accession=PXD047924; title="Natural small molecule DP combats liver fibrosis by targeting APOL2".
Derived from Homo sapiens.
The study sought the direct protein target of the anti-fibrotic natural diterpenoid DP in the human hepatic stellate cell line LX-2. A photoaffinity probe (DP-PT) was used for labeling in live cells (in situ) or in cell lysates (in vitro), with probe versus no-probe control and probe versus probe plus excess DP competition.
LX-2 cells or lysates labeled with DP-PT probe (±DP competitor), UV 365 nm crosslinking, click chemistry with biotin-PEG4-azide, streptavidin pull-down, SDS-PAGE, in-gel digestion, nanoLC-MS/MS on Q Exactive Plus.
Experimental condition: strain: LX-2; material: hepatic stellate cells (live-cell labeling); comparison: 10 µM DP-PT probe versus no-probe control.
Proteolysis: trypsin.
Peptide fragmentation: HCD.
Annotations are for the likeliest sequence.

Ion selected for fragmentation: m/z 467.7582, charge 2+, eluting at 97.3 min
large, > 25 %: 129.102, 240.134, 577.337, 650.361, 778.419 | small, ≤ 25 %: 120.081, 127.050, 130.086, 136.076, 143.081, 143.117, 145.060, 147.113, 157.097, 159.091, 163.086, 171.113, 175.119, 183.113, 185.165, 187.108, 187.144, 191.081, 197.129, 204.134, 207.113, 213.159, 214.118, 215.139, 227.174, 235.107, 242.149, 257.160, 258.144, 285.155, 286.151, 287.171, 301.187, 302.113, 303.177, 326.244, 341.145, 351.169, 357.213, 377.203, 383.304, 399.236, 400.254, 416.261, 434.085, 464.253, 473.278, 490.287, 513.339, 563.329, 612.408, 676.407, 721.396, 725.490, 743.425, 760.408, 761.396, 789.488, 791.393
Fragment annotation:
m/z 175.119: y1
m/z 303.177: y2
m/z 416.261: y3
m/z 563.329: y4
m/z 650.361: y5
m/z 721.396: y6
m/z 778.419: y7
m/z 157.097: b1
m/z 214.118: b2
m/z 285.155: b3
m/z 286.151: y2-NH3
m/z 399.236: y3-NH3
m/z 761.396: y7-NH3
m/z 129.102: a1
m/z 257.160: a3
m/z 207.113: internal SF-CO
m/z 235.107: internal SF
m/z 242.149: internal LQ
m/z 120.081: immonium F
Peptide candidates:
* [+43.0058]-IGASFLQR [probable, 85%]
Molecular formula: C41H67N13O12 | Theoretical neutral mass: 933.5032 Da | Precursor mass error: -1.5 ppm | Neutral mass: 933.502 Da | Stretches of unproven order: none